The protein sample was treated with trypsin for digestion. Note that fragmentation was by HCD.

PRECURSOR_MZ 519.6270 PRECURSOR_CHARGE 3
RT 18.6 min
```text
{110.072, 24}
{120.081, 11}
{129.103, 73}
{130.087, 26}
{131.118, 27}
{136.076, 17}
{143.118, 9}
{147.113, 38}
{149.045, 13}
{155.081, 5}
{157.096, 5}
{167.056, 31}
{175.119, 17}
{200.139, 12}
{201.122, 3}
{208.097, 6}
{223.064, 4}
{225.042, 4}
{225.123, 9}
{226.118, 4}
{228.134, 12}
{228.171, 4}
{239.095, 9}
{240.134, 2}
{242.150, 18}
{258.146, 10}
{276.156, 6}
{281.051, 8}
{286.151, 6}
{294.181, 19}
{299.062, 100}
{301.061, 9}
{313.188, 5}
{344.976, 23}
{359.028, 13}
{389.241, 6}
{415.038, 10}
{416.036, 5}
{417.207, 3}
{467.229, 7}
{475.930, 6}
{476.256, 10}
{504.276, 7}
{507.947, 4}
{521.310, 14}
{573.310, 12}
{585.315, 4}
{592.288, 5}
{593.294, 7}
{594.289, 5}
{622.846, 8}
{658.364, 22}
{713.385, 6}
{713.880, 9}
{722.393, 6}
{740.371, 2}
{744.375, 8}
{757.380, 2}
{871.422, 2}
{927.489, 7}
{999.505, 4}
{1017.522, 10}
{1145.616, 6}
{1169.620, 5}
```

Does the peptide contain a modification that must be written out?
None to report.

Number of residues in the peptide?
13 amino acid residues.

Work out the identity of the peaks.
129.103 y1-18 | 130.087 y1-17 | 147.113 y1 | 225.123 b2-17 | 242.150 b2 | 258.146 y2-18 | 276.156 y2 | 313.188 b3 | 389.241 y3 | 573.310 y9^2 | 622.846 y10^2 | 658.364 y11^2 | 713.385 y12-18^2 | 713.880 y12-17^2 | 722.393 y12^2 | 757.380 y6-18 | 999.505 y8-18 | 1017.522 y8 | 1145.616 y9

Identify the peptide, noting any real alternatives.
LQAVKLERDDLEK
Estimated confidence: 99%